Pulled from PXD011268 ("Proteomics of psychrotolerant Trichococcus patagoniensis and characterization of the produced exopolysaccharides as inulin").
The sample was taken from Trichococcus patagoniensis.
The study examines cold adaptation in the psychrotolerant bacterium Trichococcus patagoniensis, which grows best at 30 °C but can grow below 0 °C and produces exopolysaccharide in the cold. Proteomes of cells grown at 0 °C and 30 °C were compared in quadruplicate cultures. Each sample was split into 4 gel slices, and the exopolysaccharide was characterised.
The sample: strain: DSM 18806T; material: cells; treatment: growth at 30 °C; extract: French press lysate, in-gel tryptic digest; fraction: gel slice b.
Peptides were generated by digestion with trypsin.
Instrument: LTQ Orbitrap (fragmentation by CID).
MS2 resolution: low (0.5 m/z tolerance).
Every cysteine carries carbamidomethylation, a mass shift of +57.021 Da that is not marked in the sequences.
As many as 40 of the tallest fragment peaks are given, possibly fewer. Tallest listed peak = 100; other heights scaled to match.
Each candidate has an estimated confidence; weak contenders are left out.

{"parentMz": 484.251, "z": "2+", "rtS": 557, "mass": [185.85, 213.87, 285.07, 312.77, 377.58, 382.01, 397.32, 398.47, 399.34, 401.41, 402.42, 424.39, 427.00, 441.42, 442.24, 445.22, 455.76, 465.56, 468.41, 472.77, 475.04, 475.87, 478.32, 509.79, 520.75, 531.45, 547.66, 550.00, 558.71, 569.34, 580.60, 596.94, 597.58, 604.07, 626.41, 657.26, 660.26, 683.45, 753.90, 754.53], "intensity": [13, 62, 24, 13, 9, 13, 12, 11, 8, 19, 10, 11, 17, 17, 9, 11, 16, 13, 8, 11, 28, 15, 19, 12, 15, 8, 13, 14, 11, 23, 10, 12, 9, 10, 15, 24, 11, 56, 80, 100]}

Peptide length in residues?
The peptide is 10 residues long.

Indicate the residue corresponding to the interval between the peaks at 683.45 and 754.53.
Spacing 71.08 -> alanine (A), residue mass 71.04.

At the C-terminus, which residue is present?
Arginine [R].

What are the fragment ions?
401.41 y(3) | 569.34 y(5) | 626.41 y(6) | 683.45 y(7) | 754.53 y(8) | 213.87 b(2) | 285.07 b(3) | 478.32 b(6)-H2O | 468.41 a(6)

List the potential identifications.
NVAGGPAPER
Match confidence: 99%

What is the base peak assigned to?
The signal at m/z 754.53 corresponds to y(8), namely the last 8 residues (AGGPAPER), charge 1+.

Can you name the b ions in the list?
b2 and b3.